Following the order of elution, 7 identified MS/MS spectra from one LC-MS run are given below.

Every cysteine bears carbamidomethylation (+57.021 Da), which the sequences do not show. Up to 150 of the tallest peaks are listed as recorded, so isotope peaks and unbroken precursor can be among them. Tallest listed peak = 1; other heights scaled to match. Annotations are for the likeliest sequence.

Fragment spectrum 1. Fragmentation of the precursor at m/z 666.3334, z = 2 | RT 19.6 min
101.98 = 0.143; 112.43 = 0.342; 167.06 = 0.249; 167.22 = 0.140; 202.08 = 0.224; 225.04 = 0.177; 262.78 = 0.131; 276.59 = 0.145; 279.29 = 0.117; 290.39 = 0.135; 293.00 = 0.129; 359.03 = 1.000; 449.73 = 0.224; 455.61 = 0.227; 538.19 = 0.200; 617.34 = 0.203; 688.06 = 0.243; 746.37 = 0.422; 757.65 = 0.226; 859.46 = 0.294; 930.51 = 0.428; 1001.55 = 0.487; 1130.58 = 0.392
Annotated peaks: 617.34 y5, 746.37 y6, 859.46 y7, 930.51 y8, 1001.55 y9, 1130.58 y10, 202.08 b2
First choice: NSEAAIEEANRK - 99%
Molecular formula: C53H90N18O22
Calculated monoisotopic mass: 1330.6477 Da
Explained intensity: 39%
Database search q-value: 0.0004
Residues whose order the peaks leave open: N1-S2, E8-K12

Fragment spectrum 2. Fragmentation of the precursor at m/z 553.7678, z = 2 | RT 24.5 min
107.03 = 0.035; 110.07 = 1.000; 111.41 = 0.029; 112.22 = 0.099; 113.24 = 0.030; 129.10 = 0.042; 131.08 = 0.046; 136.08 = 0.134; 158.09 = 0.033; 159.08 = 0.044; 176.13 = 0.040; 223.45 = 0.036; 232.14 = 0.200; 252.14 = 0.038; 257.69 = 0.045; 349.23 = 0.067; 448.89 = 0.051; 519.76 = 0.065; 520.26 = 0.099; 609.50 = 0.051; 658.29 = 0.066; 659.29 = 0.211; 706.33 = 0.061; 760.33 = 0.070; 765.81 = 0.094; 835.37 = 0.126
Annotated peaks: 706.33 y6, 835.37 y7, 159.08 b2, 158.09 y1-NH3, 131.08 a2
First choice: SALENTNAMR - 90%
Molecular formula: C43H75N15O17S
Calculated monoisotopic mass: 1105.5186 Da
Explained intensity: 11%
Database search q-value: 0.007
Residues whose order the peaks leave open: S1-A2, N5-R10

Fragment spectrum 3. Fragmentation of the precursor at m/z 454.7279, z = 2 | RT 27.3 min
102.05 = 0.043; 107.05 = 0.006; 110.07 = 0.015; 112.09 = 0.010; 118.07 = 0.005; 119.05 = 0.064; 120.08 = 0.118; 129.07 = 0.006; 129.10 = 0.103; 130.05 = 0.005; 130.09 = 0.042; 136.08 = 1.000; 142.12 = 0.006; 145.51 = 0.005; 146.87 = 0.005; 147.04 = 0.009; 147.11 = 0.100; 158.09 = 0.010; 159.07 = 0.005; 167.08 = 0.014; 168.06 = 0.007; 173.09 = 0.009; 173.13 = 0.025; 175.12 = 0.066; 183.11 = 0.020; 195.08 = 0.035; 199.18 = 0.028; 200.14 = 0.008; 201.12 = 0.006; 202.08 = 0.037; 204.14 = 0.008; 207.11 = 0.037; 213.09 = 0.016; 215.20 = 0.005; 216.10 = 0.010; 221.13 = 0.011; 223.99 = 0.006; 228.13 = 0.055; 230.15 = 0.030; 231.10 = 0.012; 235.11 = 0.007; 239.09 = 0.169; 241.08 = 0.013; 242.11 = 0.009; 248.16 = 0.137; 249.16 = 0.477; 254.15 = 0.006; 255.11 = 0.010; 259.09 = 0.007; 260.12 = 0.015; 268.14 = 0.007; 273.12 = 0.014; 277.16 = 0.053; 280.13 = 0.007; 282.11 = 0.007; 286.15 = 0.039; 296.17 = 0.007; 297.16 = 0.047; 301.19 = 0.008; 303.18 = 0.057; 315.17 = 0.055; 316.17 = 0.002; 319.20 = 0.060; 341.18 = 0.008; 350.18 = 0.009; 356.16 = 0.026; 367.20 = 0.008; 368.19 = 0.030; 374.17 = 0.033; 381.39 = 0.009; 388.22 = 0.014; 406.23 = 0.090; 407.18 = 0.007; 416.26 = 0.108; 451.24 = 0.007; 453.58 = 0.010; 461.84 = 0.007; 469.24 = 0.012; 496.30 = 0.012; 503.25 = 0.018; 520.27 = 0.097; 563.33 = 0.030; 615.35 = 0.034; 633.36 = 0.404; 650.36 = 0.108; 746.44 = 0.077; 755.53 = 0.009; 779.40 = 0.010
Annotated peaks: 175.12 y1, 303.18 y2, 416.26 y3, 563.33 y4, 650.36 y5, 779.40 y6, 259.09 b2, 158.09 y1-NH3, 286.15 y2-NH3, 241.08 b2-H2O, 102.05 a1, 231.10 a2, 112.09 imm. R-NH3, 120.08 imm. F
First choice: EESFIQR - 90%
Molecular formula: C39H61N11O14
Calculated monoisotopic mass: 907.4399 Da
Explained intensity: 14%
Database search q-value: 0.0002
Residues whose order the peaks leave open: none
Likely also present: YILNSATK/2 at m/z 455.26, with 147.11 y1, 248.16 y2, 277.16 b2, 319.20 y3, 406.23 y4, 520.27 y5, 633.36 y6, 746.44 y7

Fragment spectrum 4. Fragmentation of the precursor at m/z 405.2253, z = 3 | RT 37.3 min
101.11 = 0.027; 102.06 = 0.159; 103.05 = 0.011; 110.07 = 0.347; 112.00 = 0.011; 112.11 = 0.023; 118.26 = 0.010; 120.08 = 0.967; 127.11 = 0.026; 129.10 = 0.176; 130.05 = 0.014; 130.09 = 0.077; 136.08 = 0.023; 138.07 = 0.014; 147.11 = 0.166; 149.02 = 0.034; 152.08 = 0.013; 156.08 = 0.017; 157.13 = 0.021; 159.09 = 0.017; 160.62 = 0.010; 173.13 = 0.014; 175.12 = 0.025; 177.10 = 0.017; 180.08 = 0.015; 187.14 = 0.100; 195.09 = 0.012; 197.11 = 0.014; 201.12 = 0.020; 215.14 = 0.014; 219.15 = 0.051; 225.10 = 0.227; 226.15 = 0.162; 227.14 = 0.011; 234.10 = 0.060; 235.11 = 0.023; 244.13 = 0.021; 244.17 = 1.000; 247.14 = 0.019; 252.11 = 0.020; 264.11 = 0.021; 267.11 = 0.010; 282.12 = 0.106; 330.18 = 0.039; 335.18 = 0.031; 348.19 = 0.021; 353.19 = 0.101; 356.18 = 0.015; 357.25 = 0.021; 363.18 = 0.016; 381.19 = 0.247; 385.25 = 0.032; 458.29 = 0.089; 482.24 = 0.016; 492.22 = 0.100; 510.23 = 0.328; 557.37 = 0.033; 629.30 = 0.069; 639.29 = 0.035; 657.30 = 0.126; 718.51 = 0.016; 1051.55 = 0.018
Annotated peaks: 147.11 y1, 244.17 y2, 357.25 y3, 458.29 y4, 557.37 y5, 225.10 b2, 282.12 b3, 381.19 b4, 510.23 b5, 657.30 b6, 129.10 y1-H2O, 130.09 y1-NH3, 226.15 y2-H2O, 227.14 y2-NH3, 264.11 b3-H2O, 363.18 b4-H2O, 492.22 b5-H2O, 639.29 b6-H2O, 197.11 a2, 353.19 a4, 482.24 a5, 629.30 a6, 173.13 int VT-CO, 187.14 int TI-CO, 201.12 int VT, 215.14 int TI, 219.15 int FV-CO, 244.13 int SGV, 247.14 int FV, 330.18 int FVT-H2O, 348.19 int FVT, 101.11 imm. K, 102.06 imm. E, 110.07 imm. H, 120.08 imm. F
First choice: HSGVEFVTIPK - 99%
Molecular formula: C56H88N14O16
Calculated monoisotopic mass: 1212.6503 Da
Explained intensity: 90%
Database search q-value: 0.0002
Residues whose order the peaks leave open: H1-S2

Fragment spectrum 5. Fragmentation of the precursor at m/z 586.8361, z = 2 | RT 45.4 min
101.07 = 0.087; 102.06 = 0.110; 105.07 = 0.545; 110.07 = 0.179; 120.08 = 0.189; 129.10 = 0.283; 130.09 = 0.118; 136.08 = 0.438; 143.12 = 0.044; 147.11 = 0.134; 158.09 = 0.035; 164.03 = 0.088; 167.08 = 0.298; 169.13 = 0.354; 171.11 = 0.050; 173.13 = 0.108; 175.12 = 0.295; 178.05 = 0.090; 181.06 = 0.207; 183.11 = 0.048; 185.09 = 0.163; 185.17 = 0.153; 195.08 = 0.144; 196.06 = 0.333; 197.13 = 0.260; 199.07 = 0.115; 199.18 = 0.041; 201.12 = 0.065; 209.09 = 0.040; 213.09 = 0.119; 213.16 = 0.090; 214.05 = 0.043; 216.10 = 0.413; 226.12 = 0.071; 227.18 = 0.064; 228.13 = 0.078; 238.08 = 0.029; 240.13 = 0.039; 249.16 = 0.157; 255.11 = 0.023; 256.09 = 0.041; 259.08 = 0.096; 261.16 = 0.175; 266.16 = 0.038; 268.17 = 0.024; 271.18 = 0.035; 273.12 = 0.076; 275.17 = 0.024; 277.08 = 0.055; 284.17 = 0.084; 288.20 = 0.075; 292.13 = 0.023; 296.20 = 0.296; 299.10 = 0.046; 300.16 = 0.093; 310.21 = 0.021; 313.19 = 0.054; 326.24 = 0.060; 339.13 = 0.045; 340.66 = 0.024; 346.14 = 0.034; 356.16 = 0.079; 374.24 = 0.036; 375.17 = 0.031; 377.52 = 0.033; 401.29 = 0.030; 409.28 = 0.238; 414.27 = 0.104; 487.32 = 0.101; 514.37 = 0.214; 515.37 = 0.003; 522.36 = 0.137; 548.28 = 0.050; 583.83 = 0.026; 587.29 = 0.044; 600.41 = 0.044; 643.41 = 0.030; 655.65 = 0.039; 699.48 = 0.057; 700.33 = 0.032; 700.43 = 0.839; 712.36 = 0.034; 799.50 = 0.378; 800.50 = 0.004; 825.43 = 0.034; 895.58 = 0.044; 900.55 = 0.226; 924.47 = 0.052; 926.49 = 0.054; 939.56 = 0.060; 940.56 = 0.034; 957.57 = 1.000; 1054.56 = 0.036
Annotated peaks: 175.12 y1, 288.20 y2, 401.29 y3, 514.37 y4, 643.41 y5, 700.43 y6, 799.50 y7, 900.55 y8, 957.57 y9, 216.10 b2, 273.12 b3, 158.09 y1-NH3, 271.18 y2-NH3, 939.56 y9-H2O, 199.07 b2-NH3, 255.11 b3-H2O, 256.09 b3-NH3, 356.16 b4-H2O, 300.16 int GEL, 101.07 imm. Q, 102.06 imm. E, 515.37 y4 isotope, 800.50 y7 isotope, 940.56 y9-H2O isotope
First choice: SQGTVGELLLR - 99%
Molecular formula: C50H89N15O17
Calculated monoisotopic mass: 1171.6561 Da
Explained intensity: 37%
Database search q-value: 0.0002
Residues whose order the peaks leave open: S1-Q2

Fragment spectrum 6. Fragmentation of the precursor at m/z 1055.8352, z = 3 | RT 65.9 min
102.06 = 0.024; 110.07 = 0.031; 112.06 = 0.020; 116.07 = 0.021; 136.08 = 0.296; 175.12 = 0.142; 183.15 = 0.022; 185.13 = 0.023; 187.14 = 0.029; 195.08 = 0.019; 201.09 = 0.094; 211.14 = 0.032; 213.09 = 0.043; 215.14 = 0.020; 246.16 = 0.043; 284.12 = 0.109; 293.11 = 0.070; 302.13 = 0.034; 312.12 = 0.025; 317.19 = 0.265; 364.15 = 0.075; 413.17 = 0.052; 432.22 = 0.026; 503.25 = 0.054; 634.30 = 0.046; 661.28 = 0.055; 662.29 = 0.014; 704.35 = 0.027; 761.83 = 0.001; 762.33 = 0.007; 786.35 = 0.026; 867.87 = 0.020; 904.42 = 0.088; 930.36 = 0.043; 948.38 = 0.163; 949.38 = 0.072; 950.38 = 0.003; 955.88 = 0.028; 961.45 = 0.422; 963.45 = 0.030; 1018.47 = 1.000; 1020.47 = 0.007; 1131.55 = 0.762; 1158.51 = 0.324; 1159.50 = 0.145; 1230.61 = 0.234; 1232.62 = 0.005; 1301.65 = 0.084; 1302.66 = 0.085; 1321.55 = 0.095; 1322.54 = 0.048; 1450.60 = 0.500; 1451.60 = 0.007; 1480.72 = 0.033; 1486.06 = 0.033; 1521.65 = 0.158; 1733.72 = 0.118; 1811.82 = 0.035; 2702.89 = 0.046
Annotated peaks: 175.12 y1, 246.16 y2, 317.19 y3, 432.22 y4, 634.30 y6, 904.42 y9, 961.45 y10, 1018.47 y11, 1131.55 y12, 1230.61 y13, 1301.65 y14, 948.38 b9, 1158.51 b11, 1321.55 b12, 661.28 b12 2+, 1450.60 b13, 1521.65 b14, 930.36 b9-H2O, 1733.72 b16-H2O, 183.15 int PL-CO, 187.14 int TL-CO, 201.09 int EA, 211.14 int PL, 215.14 int TL, 284.12 int AET-H2O, 293.11 int YE, 302.13 int AET, 364.15 int YEA, 102.06 imm. E, 110.07 imm. H, 136.08 imm. Y, 1302.66 y14 isotope, 1451.60 b13 isotope
First choice: AYDASHSDTPLYEAETLAVIGGGNVAMDAAR - 99%
Molecular formula: C135H209N37O49S
Calculated monoisotopic mass: 3164.4721 Da
Explained intensity: 87%
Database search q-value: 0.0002
Residues whose order the peaks leave open: A1-T9, P10-L11, E15-L17, G23-V25, A26-M27

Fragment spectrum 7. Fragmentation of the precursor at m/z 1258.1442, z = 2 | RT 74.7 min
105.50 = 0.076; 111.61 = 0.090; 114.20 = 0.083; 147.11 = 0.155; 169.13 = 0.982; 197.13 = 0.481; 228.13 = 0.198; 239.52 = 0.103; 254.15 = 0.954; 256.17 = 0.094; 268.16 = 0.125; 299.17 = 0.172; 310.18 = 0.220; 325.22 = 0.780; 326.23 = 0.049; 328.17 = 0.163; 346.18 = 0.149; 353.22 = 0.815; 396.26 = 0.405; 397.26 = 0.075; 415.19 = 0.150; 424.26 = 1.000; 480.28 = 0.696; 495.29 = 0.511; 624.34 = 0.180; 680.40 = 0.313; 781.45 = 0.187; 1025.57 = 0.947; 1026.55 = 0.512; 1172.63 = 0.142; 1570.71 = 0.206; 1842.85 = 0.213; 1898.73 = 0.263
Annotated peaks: 147.11 y1, 310.18 y2, 480.28 y4, 680.40 y6, 781.45 y7, 1025.57 y9, 1172.63 y10, 268.16 b3, 424.26 b5, 396.26 a5, 228.13 int GVA, 254.15 int PVG, 256.17 int VGV, 299.17 int GVAA, 328.17 int PFT-H2O, 346.18 int PFT, 353.22 int PVGV, 495.29 int PVGVAA, 397.26 a5 isotope
First choice: VAPVGVAAETEGDFFPFTSIGLYK - 90%
Molecular formula: C119H175N25O35
Calculated monoisotopic mass: 2514.2682 Da
Explained intensity: 64%
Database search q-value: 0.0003
Residues whose order the peaks leave open: V1-P3, V4-G5, V6-F14, P16-F17, S19-I20, G21-L22

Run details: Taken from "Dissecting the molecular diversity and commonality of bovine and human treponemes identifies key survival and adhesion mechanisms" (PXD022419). The protease used was trypsin. The mass spectrometer used for acquisition was Q Exactive.